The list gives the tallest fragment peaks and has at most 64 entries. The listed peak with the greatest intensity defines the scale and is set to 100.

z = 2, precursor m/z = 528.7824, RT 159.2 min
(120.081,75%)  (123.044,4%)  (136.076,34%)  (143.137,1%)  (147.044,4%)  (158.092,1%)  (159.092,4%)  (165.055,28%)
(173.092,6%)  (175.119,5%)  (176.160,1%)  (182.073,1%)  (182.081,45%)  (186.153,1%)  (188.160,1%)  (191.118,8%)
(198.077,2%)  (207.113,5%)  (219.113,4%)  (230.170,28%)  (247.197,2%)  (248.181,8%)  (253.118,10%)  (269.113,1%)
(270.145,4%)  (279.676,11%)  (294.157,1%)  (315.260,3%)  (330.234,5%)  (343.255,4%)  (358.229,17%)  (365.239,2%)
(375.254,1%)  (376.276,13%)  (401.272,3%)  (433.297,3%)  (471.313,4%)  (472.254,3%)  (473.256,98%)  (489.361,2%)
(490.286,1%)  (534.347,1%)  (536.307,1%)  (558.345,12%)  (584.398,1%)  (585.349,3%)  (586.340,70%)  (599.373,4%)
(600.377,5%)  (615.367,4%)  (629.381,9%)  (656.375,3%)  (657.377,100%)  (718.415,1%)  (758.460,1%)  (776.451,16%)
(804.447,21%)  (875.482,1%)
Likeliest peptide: (tmt)-QDIAFAY 98%
Modifications: a TMT 6/10/11-plex tag on the N-terminus | Theoretical neutral mass: 1055.5491 Da | Precursor error: +1.1 ppm | Backbone bonds with an ion: 6 of 6 | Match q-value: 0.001 | Neutral mass: 1055.550 Da | Specificity: one end was not made by the enzyme | Residues the ladder does not order: none
Peak labels: 120.081 = imm. F, 136.076 = imm. Y, 182.081 = y1, 191.118 = internal-AF-CO, 219.113 = internal-AF, 230.170 = tag ion, 253.118 = y2, 330.234 = a1, 358.229 = b1, 473.256 = b2, 558.345 = a3, 586.340 = b3, 629.381 = a4, 657.377 = b4, 776.451 = a5, 804.447 = b5, 875.482 = b6

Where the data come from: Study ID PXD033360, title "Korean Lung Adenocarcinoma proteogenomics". The sample material stems from Homo sapiens. Sample conditions: material: lung tissue; clinical group: never-smoker lung adenocarcinoma without EGFR or ALK alteration; extract: tryptic peptides, high-pH reversed-phase fraction, global proteome; fraction: 7. The digest was prepared with trypsin. For these measurements the instrument was Q Exactive and fragmentation was done by HCD.